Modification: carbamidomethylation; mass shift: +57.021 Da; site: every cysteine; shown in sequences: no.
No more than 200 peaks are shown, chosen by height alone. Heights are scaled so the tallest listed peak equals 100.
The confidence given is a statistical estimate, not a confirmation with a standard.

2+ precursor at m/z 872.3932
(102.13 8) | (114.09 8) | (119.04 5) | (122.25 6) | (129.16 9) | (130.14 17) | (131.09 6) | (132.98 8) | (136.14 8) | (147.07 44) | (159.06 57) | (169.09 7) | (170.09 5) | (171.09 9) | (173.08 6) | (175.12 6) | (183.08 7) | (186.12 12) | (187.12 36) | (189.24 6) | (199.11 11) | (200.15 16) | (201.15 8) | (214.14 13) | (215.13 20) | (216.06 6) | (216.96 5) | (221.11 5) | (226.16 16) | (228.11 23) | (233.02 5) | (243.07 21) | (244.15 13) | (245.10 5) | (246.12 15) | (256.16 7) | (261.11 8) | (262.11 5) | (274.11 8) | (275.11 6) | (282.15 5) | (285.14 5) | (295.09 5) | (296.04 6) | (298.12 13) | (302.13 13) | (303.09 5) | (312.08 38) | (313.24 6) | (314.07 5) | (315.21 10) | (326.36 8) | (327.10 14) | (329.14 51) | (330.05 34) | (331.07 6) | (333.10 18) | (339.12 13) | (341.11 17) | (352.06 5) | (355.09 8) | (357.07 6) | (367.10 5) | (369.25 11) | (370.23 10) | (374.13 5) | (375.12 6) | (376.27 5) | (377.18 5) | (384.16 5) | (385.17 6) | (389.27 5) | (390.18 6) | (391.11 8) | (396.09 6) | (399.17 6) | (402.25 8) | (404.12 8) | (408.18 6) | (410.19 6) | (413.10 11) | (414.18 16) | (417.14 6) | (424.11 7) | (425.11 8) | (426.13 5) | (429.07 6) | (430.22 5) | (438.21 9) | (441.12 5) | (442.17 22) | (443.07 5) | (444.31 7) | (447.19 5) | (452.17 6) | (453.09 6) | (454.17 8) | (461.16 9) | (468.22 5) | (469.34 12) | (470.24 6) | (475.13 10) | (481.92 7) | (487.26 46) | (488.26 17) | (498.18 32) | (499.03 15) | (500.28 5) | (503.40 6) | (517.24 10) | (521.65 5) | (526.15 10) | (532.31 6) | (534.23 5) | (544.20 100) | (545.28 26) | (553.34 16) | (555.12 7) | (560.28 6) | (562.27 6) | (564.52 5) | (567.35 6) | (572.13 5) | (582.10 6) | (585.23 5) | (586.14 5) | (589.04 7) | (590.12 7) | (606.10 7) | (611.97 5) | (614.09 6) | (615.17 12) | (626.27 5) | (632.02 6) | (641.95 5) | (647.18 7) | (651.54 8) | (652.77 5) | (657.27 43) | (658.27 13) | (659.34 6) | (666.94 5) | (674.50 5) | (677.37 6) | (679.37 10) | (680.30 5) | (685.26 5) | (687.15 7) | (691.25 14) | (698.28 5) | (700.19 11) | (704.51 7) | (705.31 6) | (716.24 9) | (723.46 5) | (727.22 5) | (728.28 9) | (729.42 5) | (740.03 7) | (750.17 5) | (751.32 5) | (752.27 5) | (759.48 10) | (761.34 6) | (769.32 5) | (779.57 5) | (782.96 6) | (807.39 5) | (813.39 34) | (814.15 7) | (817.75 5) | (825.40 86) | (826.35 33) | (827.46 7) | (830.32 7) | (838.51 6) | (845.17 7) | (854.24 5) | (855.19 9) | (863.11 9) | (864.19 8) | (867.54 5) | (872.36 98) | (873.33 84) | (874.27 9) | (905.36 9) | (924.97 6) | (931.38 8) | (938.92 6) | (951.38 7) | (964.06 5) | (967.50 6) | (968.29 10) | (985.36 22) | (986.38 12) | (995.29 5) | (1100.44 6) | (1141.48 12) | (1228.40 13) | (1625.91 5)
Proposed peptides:
#1 (ac)-AESWQDCPALGPGWK: confident, 99%
Elemental formula: C78H110N20O24S | Calculated mass: 1742.7723 Da | Share of listed intensity explained: 31% | Cleavages seen: 13 of 14 | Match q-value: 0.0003 | Protein: Methyl-CpG-binding domain protein 1 (Mbd1, Q9Z2E2) | Residues: 2-16 | Species: Mus musculus | Order not fixed by the main ion series: S3-W4
Matched peaks: {"114.09": "b1", "147.07": "y1", "159.06": "W immonium", "215.13": "a2", "243.07": "b2", "302.13": "a3", "312.08": "b3-H2O", "333.10": "y2", "390.18": "y3", "413.10": "y8²⁺", "487.26": "y4", "488.26": "y4 M+1", "498.18": "b4-H2O", "526.15": "y5-H2O", "544.20": "y5", "545.28": "y5 M+1", "626.27": "b5-H2O", "657.27": "y6", "658.27": "y6 M+1", "728.28": "y7", "729.42": "y7 M+1", "825.40": "y8", "826.35": "y8 M+1", "985.36": "y9", "986.38": "y9 M+1", "1100.44": "y10", "1228.40": "y11"}

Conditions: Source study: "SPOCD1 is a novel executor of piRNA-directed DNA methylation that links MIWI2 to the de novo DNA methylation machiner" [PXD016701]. Sample origin: Mus musculus. The study asks how the piRNA-guided protein MIWI2 directs de novo DNA methylation of young transposable elements in male foetal germ cells. Anti-HA affinity purifications from foetal testes of mice carrying HA-tagged SPOCD1 were compared with the same purification from wild-type testes to find SPOCD1-associated proteins, with lysates treated with benzonase. Sample details: material: foetal testis; time: embryonic day 16.5; genotype: Spocd1 HA-tagged (Spocd1HA/+); treatment: benzonase; extract: anti-HA immunoprecipitation. Proteolytic enzyme: trypsin. Fragment spectra were generated by HCD and measured on Orbitrap Fusion Lumos. Fragment masses are of low resolution, good to about 0.5 m/z.